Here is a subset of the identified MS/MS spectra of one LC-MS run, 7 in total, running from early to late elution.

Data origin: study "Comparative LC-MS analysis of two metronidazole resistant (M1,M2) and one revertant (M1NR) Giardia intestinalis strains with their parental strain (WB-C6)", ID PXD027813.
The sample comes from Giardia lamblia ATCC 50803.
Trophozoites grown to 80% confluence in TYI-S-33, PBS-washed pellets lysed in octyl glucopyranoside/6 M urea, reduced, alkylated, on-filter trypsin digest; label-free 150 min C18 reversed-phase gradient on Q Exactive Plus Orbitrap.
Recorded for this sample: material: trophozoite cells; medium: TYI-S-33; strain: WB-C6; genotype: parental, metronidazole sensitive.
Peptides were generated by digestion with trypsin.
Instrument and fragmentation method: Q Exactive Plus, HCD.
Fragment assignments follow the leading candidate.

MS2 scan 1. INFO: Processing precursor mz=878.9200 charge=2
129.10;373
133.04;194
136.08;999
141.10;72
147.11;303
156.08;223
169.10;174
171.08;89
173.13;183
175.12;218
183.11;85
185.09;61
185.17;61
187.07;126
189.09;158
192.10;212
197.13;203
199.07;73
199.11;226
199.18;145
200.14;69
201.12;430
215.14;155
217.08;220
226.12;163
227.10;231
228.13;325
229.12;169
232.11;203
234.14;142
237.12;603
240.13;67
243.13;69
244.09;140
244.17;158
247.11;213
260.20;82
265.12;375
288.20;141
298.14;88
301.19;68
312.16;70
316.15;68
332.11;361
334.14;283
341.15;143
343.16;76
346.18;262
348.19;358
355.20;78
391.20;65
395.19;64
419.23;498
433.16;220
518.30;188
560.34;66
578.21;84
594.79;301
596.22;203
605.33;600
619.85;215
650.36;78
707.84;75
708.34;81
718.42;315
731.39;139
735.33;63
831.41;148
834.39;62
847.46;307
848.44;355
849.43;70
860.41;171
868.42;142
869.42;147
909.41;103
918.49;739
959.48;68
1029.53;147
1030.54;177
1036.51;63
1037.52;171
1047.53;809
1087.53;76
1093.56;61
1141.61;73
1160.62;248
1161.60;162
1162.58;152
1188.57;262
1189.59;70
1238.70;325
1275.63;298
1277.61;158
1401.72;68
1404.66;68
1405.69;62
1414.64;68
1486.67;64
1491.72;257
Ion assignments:
- 147.11: y1 +K
- 234.14: y2 +S
- 348.19: y3 +N
- 419.23: y4 +A
- 518.30: y5 +V
- 605.33: y6 +S
- 847.46: y8 +EI
- 918.49: y9 +A
- 1047.53: y10 +E
- 1160.62: y11 +I
- 1275.63: y12 +D
- 1491.72: y14 +SE
- 265.12: b2 +YT
- 596.22: b5 +SED
- 129.10: y1-18
- 1029.53: y10-18
- 247.11: b2-18
- 334.14: b3-18
- 578.21: b5-18
- 237.12: a2
- 869.42: prec-18^2
- 171.08: TS-18 internal
- 173.13: IS-28 internal
- 183.11: IS-18 internal
- 189.09: TS internal
- 199.07: SE-18 internal
- 201.12: IS internal
- 215.14: IE-28 internal
- 217.08: SE internal
- 229.12: DI internal
- 243.13: IE internal
- 332.11: SED internal
- 433.16: TSED internal
- 136.08: immonium Y
- 1030.54: y10-18 isotope
Top candidate: YTSEDIEAEISVANSK selected as M+1
ID confidence: 99%
Molecular formula: C74H118N18O31
Share of listed intensity explained: 54%
Cleavages seen: 12 of 15
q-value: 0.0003
Measured neutral mass: 1755.825 Da (M+1 peak)

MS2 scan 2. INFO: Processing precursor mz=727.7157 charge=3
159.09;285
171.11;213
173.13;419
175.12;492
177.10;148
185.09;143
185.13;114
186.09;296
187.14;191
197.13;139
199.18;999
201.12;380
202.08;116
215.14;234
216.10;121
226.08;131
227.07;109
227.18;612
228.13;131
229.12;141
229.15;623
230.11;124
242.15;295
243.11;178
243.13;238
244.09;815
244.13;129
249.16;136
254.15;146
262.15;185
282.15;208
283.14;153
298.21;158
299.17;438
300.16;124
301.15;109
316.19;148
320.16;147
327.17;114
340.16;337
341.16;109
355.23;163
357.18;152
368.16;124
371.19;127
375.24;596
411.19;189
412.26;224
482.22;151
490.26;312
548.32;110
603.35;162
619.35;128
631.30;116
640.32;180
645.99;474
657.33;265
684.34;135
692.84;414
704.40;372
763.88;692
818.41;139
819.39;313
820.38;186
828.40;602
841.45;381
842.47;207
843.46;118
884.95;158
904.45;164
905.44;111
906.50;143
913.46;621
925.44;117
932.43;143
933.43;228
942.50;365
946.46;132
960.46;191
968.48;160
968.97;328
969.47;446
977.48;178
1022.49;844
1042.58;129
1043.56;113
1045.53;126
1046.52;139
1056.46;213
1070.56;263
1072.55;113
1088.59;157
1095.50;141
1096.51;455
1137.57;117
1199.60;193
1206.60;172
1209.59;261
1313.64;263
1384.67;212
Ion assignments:
- 175.12: y1 +R
- 262.15: y2 +S
- 375.24: y3 +I
- 490.26: y4 +D
- 603.35: y5 +I
- 704.40: y6 +T
- 841.45: y7 +H
- 942.50: y8 +T
- 1070.56: y9 +Q
- 1199.60: y10 +E
- 1313.64: y11 +N
- 657.33: y11^2
- 1384.67: y12 +A
- 692.84: y12^2
- 763.88: y14^2 +AA
- 828.40: y15^2 +E
- 884.95: y16^2 +L
- 913.46: y17^2 +G
- 977.48: y18^2 +Q
- 227.18: b2 +IL
- 355.23: b3 +Q
- 412.26: b4 +G
- 819.39: y15-18^2
- 904.45: y17-18^2
- 968.48: y18-18^2
- 968.97: y18-17^2
- 199.18: a2
- 282.15: GLE-18 internal
- 299.17: LQG internal
- 300.16: GLE internal
- 371.19: GLEA internal
- 969.47: y18-17^2 isotope
Top candidate: ILQGLEAAANEQTHTIDISR selected as M+1
ID confidence: 99%
Molecular formula: C92H154N28O33
Share of listed intensity explained: 45%
Cleavages seen: 17 of 19
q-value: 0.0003
Measured neutral mass: 2180.125 Da (M+1 peak)

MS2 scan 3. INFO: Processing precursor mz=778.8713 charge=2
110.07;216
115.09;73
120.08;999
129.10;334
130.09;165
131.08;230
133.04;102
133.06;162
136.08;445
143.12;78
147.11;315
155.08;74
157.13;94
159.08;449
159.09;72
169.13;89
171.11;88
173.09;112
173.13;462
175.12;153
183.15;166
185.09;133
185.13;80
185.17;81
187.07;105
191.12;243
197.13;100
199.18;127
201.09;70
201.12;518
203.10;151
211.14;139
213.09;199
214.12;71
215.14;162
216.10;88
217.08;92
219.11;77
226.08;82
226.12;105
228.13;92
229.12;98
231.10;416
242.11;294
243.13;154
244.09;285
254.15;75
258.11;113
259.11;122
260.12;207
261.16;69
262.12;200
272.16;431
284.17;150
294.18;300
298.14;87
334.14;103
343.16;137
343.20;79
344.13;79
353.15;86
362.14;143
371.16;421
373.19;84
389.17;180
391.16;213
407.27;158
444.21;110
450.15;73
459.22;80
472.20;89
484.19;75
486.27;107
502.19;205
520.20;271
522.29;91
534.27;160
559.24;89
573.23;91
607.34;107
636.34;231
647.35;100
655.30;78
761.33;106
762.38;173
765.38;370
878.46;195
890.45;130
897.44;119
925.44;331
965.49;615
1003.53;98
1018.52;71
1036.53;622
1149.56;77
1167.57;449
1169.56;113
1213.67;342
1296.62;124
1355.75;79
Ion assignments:
- 147.11: y1 +K
- 294.18: y2 +F
- 407.27: y3 +I
- 522.29: y4 +D
- 636.34: y5 +N
- 765.38: y6 +E
- 878.46: y7 +I
- 965.49: y8 +S
- 1036.53: y9 +A
- 1167.57: y10 +M
- 1296.62: y11 +E
- 159.08: b2 +SA
- 260.12: b3 +T
- 389.17: b4 +E
- 520.20: b5 +M
- 129.10: y1-18
- 130.09: y1-17
- 1018.52: y9-18
- 1149.56: y10-18
- 242.11: b3-18
- 371.16: b4-18
- 502.19: b5-18
- 573.23: b6-18
- 131.08: a2
- 254.15: ASI-18 internal
- 272.16: ASI internal
- 343.16: NDI internal
- 344.13: TEM-18 internal
- 362.14: TEM internal
- 444.21: SIEN internal
- 472.20: IEND internal
- 120.08: immonium F
Top candidate: SATEMASIENDIFK selected as M+1
ID confidence: 99%
Molecular formula: C66H106N16O25S
Share of listed intensity explained: 47%
Cleavages seen: 12 of 13
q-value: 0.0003
Measured neutral mass: 1555.728 Da (M+1 peak)

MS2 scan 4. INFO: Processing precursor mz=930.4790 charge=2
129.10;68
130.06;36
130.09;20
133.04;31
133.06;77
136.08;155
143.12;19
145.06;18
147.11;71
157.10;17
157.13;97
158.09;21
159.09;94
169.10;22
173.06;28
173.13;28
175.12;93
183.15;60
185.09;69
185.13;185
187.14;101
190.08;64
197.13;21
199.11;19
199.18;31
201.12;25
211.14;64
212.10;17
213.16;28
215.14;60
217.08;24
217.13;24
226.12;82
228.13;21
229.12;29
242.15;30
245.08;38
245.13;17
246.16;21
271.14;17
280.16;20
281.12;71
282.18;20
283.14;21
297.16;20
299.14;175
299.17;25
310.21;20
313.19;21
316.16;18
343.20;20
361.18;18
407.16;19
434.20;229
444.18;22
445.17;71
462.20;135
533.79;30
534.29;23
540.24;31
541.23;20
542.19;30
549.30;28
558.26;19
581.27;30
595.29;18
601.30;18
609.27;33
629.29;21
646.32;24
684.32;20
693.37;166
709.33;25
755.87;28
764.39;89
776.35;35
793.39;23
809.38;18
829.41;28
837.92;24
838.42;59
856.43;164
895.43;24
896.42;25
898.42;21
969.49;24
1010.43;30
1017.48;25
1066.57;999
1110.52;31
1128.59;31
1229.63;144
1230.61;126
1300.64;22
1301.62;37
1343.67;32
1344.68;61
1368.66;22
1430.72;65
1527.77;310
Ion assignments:
- 175.12: y1 +R
- 693.37: y6
- 856.43: y7 +Y
- 1066.57: y9 +PI
- 533.79: y9^2
- 1229.63: y10 +Y
- 1343.67: y11 +N
- 1430.72: y12 +S
- 1527.77: y13 +P
- 764.39: y13^2
- 837.92: y14^2 +F
- 185.13: b2 +AL
- 793.39: b7
- 158.09: y1-17
- 755.87: y13-17^2
- 829.41: y14-17^2
- 776.35: b7-17
- 157.13: a2
- 157.10: PS-28 internal
- 183.15: PI-28 internal
- 185.09: PS internal
- 211.14: PI internal
- 217.13: FP-28 internal
- 228.13: NI internal
- 245.13: FP internal
- 281.12: PSN-18 internal
- 299.14: PSN internal
- 462.20: PSNY internal
- 136.08: immonium Y
- 838.42: y14^2 isotope
- 1344.68: y11 isotope
Top candidate: ALFPSNYPIYGAYNIR selected as M+1
ID confidence: 99%
Molecular formula: C89H127N21O23
Share of listed intensity explained: 59%
Cleavages seen: 9 of 15
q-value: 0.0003
Measured neutral mass: 1858.943 Da (M+1 peak)

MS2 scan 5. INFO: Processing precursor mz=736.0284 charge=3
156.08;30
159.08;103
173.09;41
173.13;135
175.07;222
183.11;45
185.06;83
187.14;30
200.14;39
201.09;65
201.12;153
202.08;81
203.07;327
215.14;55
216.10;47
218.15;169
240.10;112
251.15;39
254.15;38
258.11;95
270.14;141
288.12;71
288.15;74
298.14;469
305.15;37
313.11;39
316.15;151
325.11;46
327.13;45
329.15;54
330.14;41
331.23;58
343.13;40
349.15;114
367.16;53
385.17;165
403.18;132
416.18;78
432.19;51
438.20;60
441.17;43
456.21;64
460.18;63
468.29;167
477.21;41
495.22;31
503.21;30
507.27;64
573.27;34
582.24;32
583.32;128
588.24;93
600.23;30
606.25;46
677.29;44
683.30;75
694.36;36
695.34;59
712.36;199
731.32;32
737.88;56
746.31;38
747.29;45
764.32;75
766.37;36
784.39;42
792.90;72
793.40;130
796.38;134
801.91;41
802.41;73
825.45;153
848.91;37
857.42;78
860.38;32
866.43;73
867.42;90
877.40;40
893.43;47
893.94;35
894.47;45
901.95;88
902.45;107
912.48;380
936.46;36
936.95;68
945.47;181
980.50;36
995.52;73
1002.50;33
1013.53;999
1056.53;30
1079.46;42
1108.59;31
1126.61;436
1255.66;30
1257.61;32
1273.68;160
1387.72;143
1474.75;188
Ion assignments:
- 218.15: y2 +AK
- 331.23: y3 +I
- 468.29: y4 +H
- 583.32: y5 +D
- 712.36: y6 +E
- 825.45: y7 +L
- 912.48: y8 +S
- 1013.53: y9 +T
- 507.27: y9^2
- 1126.61: y10 +I
- 1273.68: y11 +F
- 1387.72: y12 +N
- 694.36: y12^2
- 1474.75: y13 +S
- 737.88: y13^2
- 801.91: y14^2 +Q
- 866.43: y15^2 +E
- 901.95: y16^2 +A
- 945.47: y17^2 +S
- 203.07: b2 +DS
- 316.15: b3 +L
- 403.18: b4 +S
- 731.32: b7 +AEQ
- 1079.46: b10 +SNF
- 200.14: y2-18
- 201.12: y2-17
- 695.34: y6-17
- 894.47: y8-18
- 995.52: y9-18
- 1108.59: y10-18
- 792.90: y14-18^2
- 793.40: y14-17^2
- 857.42: y15-18^2
- 893.43: y16-17^2
- 936.46: y17-18^2
- 936.95: y17-17^2
- 185.06: b2-18
- 298.14: b3-18
- 385.17: b4-18
- 456.21: b5-18
- 175.07: a2
- 159.08: SA internal
- 173.09: AE-28 internal
- 187.14: IT-28 internal
- 201.09: AE internal
- 202.08: SN internal
- 215.14: IT internal
- 216.10: QS internal
- 240.10: EQ-18 internal
- 251.15: HI internal
- 258.11: EQ internal
- 288.12: SAE internal
- 329.15: AEQ internal
- 330.14: QSN internal
- 349.15: SNF internal
- 416.18: SAEQ internal
- 477.21: QSNF internal
- 495.22: LEDH internal
- 802.41: y14^2 isotope
- 902.45: y16^2 isotope
Top candidate: DSLSAEQSNFITSLEDHIAK selected as M+1
ID confidence: 99%
Molecular formula: C94H149N25O36
Share of listed intensity explained: 78%
Cleavages seen: 17 of 19
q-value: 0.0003
Measured neutral mass: 2205.063 Da (M+1 peak)

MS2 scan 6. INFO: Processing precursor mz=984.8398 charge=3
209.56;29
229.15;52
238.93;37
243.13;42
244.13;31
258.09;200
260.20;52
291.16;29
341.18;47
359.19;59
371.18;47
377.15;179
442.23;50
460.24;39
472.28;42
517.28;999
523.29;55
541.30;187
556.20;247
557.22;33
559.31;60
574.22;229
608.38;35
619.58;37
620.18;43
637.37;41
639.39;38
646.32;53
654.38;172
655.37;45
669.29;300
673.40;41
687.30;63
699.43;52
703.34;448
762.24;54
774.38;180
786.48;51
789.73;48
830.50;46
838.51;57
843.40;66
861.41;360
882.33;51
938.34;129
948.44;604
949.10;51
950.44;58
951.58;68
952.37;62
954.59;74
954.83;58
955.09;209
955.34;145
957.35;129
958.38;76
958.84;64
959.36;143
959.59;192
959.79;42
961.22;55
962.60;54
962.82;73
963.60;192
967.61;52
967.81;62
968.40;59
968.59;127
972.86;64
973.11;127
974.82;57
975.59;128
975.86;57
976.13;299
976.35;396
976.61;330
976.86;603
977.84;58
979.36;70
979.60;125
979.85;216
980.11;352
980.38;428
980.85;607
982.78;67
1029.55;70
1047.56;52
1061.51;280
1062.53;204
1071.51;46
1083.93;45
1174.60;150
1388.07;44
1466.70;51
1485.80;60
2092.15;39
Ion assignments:
- 260.20: y2 +LK
- 517.28: y4 +PC(+57.02)
- 646.32: y5 +E
- 703.34: y6 +G
- 774.38: y7 +A
- 861.41: y8 +S
- 948.44: y9 +S
- 1174.60: y11 +LL
- 1485.80: y14 +PTL
- 359.19: b4
- 472.28: b5 +L
- 1047.56: b10
- 843.40: y8-18
- 341.18: b4-18
- 654.38: b7-18
- 1029.55: b10-18
- 371.18: PC(+57.02)L internal
Top candidate: ISSALTVFEVSDESPTLLLSSAGEPC(+57.02)LK selected as M+2
ID confidence: 90%
Molecular formula: C129H212N30O46S
Share of listed intensity explained: 27%
Cleavages seen: 12 of 27
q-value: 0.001
Measured neutral mass: 2951.498 Da (M+2 peak)

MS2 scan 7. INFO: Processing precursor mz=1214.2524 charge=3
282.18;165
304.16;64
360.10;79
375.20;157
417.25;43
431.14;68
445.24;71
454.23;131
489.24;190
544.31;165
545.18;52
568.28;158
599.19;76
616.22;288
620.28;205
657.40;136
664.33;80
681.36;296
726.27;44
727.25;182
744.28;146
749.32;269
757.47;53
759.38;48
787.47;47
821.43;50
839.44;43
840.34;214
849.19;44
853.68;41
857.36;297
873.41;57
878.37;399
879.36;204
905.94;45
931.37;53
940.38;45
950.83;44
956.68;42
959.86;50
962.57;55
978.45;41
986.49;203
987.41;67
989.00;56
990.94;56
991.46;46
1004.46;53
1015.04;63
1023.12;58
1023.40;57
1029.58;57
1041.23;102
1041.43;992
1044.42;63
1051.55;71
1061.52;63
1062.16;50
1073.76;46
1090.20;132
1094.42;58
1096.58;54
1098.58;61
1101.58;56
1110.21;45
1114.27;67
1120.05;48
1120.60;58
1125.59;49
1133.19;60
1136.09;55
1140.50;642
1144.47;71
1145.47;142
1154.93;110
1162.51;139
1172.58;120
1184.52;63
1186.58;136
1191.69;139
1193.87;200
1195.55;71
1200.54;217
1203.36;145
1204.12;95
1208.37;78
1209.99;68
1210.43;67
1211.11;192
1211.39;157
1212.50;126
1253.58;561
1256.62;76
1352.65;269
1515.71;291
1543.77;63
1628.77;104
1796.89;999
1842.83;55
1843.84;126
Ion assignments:
- 304.16: y2 +ER
- 375.20: y3 +A
- 489.24: y4 +N
- 620.28: y5 +M
- 749.32: y6 +E
- 878.37: y7 +E
- 1041.43: y8 +Y
- 1140.50: y9 +V
- 1253.58: y10 +L
- 1352.65: y11 +V
- 1515.71: y12 +Y
- 1796.89: y15 +PAL
- 360.10: b3 +DDE
- 431.14: b4 +A
- 545.18: b5 +N
- 616.22: b6 +A
- 744.28: b7 +Q
- 857.36: b8 +I
- 1162.51: b11 +FGT
- 1842.83: b17
- 599.19: b6-17
- 726.27: b7-18
- 727.25: b7-17
- 840.34: b8-17
- 987.41: b9-17
- 1044.42: b10-17
- 1144.47: b11-18
- 1145.47: b11-17
- 282.18: LPA internal
- 445.24: PALY internal
- 454.23: PDLQ internal
- 544.31: PALYV internal
- 568.28: PDLQN internal
- 657.40: PALYVL internal
- 681.36: PDLQNL internal
- 1843.84: b17 isotope
Top candidate: DDEANAQIFGTPDLQNLPALYVLVYEEMNAER selected as M+2
ID confidence: 98%
Molecular formula: C160H244N40O55S
Share of listed intensity explained: 62%
Cleavages seen: 19 of 31
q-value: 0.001
Measured neutral mass: 3639.735 Da (M+2 peak)